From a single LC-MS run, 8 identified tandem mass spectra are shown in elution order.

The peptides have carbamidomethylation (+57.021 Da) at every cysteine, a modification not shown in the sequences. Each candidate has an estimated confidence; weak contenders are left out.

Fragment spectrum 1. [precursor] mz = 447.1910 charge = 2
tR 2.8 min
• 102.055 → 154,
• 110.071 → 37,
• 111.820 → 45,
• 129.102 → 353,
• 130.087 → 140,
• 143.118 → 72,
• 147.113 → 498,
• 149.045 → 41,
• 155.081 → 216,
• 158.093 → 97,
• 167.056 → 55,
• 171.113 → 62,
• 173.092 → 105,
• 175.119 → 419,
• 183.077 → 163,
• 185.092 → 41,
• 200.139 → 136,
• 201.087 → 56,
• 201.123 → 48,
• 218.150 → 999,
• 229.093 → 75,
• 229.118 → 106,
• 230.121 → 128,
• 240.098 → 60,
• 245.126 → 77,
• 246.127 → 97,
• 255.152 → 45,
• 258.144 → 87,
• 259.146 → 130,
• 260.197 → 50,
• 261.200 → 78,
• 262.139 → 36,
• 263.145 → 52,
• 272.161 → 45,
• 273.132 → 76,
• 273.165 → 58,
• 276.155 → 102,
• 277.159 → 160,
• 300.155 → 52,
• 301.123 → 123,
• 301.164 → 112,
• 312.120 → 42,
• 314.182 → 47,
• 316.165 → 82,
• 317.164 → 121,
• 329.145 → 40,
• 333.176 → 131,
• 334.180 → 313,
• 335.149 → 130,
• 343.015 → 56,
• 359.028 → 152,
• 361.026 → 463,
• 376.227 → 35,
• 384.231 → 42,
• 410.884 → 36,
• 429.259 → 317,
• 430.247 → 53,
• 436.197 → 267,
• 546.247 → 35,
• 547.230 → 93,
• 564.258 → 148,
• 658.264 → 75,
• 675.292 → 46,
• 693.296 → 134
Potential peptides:
1) EAEQTCR [99%]
Fragment ions: 102.055 -> a1 | 158.093 -> y1-NH3 | 173.092 -> a2 | 175.119 -> y1 | 183.077 -> b2-H2O | 201.087 -> b2 | 312.120 -> b3-H2O | 329.145 -> AEQ internal | 335.149 -> y2 | 436.197 -> y3 | 546.247 -> y4-H2O | 547.230 -> y4-NH3 | 564.258 -> y4 | 675.292 -> y5-H2O | 693.296 -> y5

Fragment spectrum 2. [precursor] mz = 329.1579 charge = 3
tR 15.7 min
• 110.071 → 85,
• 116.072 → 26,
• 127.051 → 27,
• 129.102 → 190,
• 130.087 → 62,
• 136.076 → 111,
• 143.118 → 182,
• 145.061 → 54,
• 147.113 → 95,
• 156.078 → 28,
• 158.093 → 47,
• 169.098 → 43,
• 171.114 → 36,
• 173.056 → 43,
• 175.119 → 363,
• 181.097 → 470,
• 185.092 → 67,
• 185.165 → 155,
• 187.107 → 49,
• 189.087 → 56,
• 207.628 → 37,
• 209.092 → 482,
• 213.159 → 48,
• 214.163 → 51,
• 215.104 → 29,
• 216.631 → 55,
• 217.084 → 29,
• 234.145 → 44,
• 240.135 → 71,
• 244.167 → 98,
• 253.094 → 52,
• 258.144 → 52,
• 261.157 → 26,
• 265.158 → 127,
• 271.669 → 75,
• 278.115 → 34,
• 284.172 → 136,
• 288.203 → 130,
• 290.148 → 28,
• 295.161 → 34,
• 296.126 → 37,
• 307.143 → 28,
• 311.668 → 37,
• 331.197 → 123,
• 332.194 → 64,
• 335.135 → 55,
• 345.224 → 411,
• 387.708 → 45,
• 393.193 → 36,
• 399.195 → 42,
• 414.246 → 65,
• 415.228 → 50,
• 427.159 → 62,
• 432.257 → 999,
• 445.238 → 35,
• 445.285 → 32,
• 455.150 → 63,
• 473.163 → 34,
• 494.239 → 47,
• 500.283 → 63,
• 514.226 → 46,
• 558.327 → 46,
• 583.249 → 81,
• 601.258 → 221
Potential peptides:
1) VDGLSDDHK [90%]
Fragment ions: 110.071 -> immonium H | 129.102 -> y1-H2O | 130.087 -> y1-NH3 | 147.113 -> y1 | 187.107 -> a2 | 215.104 -> b2 | 284.172 -> y2 | 399.195 -> y3 | 514.226 -> y4 | 583.249 -> y5-H2O | 601.258 -> y5

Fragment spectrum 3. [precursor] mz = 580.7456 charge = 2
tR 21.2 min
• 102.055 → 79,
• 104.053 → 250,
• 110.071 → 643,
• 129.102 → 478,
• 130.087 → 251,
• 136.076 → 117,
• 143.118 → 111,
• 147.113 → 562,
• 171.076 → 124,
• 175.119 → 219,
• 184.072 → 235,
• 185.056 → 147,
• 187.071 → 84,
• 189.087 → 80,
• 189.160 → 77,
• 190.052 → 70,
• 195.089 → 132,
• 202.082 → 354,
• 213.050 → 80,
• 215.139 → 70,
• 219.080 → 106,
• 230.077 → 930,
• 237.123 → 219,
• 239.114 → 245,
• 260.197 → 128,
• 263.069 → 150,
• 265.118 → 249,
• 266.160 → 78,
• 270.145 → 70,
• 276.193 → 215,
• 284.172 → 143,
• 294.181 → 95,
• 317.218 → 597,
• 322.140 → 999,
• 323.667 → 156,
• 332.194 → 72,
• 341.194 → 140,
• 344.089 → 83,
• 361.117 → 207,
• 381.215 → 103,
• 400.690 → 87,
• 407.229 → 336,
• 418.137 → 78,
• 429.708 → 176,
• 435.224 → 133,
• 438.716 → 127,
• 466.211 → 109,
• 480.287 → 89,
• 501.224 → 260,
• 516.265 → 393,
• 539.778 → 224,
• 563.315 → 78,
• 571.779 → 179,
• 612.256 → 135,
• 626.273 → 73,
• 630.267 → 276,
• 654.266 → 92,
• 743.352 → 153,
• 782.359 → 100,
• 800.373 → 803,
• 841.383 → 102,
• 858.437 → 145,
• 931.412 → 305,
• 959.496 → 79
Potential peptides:
1) NDMGLECGHK [99%]
Fragment ions: 102.055 -> immonium E | 104.053 -> immonium M | 110.071 -> immonium H | 129.102 -> y1-H2O | 130.087 -> y1-NH3 | 147.113 -> y1 | 195.089 -> GH internal | 202.082 -> a2 | 213.050 -> b2-NH3 | 230.077 -> b2 | 266.160 -> y2-H2O | 284.172 -> y2 | 341.194 -> y3 | 344.089 -> b3-NH3 | 361.117 -> b3 | 400.690 -> y7²⁺ | 418.137 -> b4 | 466.211 -> y8²⁺ | 501.224 -> y4 | 612.256 -> y5-H2O | 630.267 -> y5 | 743.352 -> y6 | 782.359 -> y7-H2O | 800.373 -> y7 | 931.412 -> y8

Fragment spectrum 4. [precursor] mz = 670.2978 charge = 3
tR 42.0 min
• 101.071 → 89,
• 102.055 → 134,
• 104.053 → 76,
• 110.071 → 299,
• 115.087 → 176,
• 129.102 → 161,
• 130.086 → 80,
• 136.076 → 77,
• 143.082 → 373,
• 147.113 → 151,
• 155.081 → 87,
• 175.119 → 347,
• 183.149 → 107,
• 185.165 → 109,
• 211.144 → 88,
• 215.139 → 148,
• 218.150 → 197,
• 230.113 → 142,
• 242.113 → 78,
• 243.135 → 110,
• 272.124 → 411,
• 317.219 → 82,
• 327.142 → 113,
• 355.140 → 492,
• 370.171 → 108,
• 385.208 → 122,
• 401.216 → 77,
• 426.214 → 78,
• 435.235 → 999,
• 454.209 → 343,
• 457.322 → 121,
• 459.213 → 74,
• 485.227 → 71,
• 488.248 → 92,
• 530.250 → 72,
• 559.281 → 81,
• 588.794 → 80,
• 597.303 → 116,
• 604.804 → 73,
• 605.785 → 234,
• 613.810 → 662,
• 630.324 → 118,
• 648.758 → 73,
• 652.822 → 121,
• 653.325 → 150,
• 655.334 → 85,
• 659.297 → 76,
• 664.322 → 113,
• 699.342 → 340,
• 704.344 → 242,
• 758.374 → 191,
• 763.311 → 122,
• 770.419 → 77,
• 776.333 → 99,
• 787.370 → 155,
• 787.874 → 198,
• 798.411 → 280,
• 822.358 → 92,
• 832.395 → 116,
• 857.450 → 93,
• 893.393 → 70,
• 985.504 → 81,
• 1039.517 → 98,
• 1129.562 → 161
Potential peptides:
1) AAELVTQNCEAYEAHM(ox)R [99%]
Fragment ions: 101.071 -> immonium Q | 102.055 -> immonium E | 104.053 -> immonium M | 110.071 -> immonium H | 115.087 -> a2 | 136.076 -> immonium Y | 143.082 -> b2 | 175.119 -> y1 | 230.113 -> y3²⁺ | 272.124 -> b3 | 385.208 -> b4 | 459.213 -> y3 | 530.250 -> y4 | 648.758 -> y10²⁺ | 659.297 -> y5 | 763.311 -> y12²⁺ | 822.358 -> y6 | 893.393 -> y7
Apparently also in the isolation window: LPGSGAVQAASPER (2+, m/z 670.35): 211.144 -> b2 | 401.216 -> y3 | 488.248 -> y4 | 559.281 -> y5 | 630.324 -> y6 | 758.374 -> y7 | 857.450 -> y8 | 985.504 -> y10 | 1129.562 -> y12

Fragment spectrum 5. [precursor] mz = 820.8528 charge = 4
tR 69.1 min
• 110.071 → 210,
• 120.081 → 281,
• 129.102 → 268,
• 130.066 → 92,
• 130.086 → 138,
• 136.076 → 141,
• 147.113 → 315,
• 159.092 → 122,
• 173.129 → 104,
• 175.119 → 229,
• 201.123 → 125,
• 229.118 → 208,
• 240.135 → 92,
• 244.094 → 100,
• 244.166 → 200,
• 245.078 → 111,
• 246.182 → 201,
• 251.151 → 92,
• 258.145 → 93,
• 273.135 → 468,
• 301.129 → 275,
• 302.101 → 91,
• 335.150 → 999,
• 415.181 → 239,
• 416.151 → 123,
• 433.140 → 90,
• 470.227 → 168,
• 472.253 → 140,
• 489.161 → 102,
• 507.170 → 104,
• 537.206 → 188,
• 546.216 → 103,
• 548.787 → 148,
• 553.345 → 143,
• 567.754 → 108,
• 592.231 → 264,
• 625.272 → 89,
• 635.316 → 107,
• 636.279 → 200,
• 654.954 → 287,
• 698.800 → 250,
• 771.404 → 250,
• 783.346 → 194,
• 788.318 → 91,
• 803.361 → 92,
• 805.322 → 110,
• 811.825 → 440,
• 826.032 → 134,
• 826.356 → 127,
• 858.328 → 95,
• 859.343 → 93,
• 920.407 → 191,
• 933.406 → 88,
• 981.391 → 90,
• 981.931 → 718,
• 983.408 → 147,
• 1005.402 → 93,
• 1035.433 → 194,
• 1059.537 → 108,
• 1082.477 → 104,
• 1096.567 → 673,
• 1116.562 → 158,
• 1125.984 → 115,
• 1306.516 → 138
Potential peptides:
1) NWDAGFGGPGASSNPCSDSYHGPSANSEVEVK [90%]
Fragment ions: 110.071 -> immonium H | 120.081 -> immonium F | 129.102 -> y1-H2O | 130.086 -> y1-NH3 | 136.076 -> immonium Y | 147.113 -> y1 | 159.092 -> immonium W | 244.094 -> DAG internal | 246.182 -> y2 | 273.135 -> a2 | 301.129 -> b2 | 416.151 -> b3 | 654.954 -> y18³⁺ | 805.322 -> b8 | 826.032 -> y24³⁺ | 933.406 -> y17²⁺ | 981.931 -> y18²⁺ | 1059.537 -> y10 | 1082.477 -> y20²⁺ | 1116.562 -> y11 | 1125.984 -> y21²⁺

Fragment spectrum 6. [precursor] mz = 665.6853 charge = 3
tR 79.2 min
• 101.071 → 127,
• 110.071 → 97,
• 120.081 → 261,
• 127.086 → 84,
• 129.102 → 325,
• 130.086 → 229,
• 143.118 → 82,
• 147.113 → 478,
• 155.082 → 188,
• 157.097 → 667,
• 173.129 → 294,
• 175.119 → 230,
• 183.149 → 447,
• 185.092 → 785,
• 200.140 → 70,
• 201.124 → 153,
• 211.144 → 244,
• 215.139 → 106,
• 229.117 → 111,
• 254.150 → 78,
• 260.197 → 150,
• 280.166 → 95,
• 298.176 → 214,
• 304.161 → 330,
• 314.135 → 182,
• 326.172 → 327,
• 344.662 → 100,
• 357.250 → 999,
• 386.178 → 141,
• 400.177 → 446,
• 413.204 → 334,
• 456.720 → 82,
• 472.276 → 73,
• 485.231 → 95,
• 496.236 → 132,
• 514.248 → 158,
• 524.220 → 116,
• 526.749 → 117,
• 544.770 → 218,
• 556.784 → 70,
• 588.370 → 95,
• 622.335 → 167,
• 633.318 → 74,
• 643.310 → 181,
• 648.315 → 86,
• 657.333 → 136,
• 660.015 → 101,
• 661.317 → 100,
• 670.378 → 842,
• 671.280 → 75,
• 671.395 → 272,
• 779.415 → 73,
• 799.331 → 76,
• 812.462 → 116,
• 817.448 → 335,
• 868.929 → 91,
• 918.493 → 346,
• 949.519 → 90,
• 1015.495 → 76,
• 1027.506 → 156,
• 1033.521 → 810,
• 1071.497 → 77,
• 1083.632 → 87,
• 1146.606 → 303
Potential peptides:
1) DRDHFQLGTLSHTLNIK [99%]
Fragment ions: 101.071 -> immonium Q | 110.071 -> immonium H | 120.081 -> immonium F | 129.102 -> y1-H2O | 130.086 -> y1-NH3 | 147.113 -> y1 | 260.197 -> y2 | 400.177 -> b6²⁺ | 456.720 -> b7²⁺ | 485.231 -> b8²⁺ | 524.220 -> b4 | 526.749 -> b9-H2O²⁺ | 588.370 -> y5 | 660.015 -> parent-NH3³⁺ | 812.462 -> y7

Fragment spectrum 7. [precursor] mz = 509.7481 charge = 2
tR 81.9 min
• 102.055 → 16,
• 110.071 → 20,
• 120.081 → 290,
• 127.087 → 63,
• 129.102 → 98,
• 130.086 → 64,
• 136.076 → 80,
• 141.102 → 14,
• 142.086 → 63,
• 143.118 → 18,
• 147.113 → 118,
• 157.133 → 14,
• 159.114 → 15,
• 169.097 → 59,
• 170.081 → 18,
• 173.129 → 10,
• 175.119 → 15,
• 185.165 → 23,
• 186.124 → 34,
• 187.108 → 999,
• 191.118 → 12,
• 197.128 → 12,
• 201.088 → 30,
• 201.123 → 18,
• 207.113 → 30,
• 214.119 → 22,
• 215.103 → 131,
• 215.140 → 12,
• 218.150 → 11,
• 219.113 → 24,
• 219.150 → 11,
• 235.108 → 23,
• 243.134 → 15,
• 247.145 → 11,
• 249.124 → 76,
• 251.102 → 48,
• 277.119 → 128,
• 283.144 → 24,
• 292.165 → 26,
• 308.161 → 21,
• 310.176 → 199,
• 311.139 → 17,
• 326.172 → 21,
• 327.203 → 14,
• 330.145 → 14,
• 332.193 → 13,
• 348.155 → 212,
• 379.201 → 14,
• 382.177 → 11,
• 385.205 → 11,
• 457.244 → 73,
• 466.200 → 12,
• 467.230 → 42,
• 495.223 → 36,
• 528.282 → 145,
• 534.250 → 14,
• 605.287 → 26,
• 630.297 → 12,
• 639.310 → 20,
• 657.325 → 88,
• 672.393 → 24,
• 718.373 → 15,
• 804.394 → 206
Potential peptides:
1) DVFEAFYK [99%]
Fragment ions: 102.055 -> immonium E | 120.081 -> immonium F | 129.102 -> y1-H2O | 130.086 -> y1-NH3 | 136.076 -> immonium Y | 147.113 -> y1 | 187.108 -> a2 | 191.118 -> AF-CO internal | 201.088 -> EA internal | 215.103 -> b2 | 219.113 -> AF internal | 219.150 -> VF-CO internal | 247.145 -> VF internal | 249.124 -> FE-CO internal | 277.119 -> FE internal | 283.144 -> FY-CO internal | 292.165 -> y2-H2O | 310.176 -> y2 | 311.139 -> FY internal | 330.145 -> FEA-H2O internal | 348.155 -> FEA internal | 382.177 -> AFY internal | 457.244 -> y3 | 495.223 -> FEAF internal | 528.282 -> y4 | 639.310 -> y5-H2O | 657.325 -> y5 | 804.394 -> y6

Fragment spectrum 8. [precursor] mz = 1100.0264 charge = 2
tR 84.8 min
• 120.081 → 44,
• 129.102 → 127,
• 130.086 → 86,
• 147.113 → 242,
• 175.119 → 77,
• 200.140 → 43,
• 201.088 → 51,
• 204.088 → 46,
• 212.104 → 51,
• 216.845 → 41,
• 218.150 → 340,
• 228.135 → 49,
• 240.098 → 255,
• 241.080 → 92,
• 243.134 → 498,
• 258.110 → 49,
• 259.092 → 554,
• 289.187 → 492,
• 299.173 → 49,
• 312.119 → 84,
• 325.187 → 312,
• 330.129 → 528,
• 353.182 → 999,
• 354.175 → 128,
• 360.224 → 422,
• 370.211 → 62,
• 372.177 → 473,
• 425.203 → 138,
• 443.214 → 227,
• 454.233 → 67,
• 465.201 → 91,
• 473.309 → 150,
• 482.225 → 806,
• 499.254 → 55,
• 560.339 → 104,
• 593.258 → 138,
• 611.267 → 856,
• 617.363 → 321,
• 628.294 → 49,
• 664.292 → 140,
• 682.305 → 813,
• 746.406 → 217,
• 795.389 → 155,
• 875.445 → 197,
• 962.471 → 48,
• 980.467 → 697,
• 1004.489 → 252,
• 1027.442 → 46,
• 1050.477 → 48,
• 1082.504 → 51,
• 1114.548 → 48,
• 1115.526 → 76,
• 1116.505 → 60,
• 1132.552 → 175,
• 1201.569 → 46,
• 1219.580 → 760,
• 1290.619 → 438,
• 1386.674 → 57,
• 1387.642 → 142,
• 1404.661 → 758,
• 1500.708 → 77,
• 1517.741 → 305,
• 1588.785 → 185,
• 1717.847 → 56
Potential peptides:
1) (pyro)-QQLEEALNASQEEEGSLAAAK [99%]
Fragment ions: 129.102 -> y1-H2O | 130.086 -> y1-NH3 | 147.113 -> y1 | 200.140 -> y2-H2O | 201.088 -> EA internal | 212.104 -> a2 | 218.150 -> y2 | 228.135 -> LN internal | 240.098 -> b2 | 241.080 -> EE-H2O internal | 243.134 -> LE internal | 258.110 -> QE internal | 259.092 -> EE internal | 289.187 -> y3 | 299.173 -> ALN internal | 312.119 -> EEA-H2O internal | 325.187 -> a3 | 330.129 -> EEA internal | 353.182 -> b3 | 360.224 -> y4 | 370.211 -> ALNA internal | 372.177 -> LEE internal | 443.214 -> LEEA internal | 454.233 -> a4 | 465.201 -> b4-NH3 | 473.309 -> y5 | 482.225 -> b4 | 560.339 -> y6 | 593.258 -> b5-H2O | 611.267 -> b5 | 617.363 -> y7 | 664.292 -> b6-H2O | 682.305 -> b6 | 746.406 -> y8 | 795.389 -> b7 | 875.445 -> y9 | 980.467 -> b9 | 1004.489 -> y10 | 1050.477 -> b10-NH3 | 1114.548 -> y11-H2O | 1115.526 -> y11-NH3 | 1132.552 -> y11 | 1201.569 -> y12-H2O | 1219.580 -> y12 | 1290.619 -> y13 | 1387.642 -> y14-NH3 | 1404.661 -> y14 | 1500.708 -> y15-NH3 | 1517.741 -> y15 | 1588.785 -> y16

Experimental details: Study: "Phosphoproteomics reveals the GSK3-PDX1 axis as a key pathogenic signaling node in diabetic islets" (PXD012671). Organisms in this study: Homo sapiens and Mus musculus. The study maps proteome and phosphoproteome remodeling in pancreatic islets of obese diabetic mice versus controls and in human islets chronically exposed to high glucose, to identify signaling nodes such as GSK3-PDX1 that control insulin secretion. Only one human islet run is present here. Sample details: material: pancreatic islets. The digesting enzyme was trypsin. Fragment spectra were generated by HCD and measured on Q Exactive.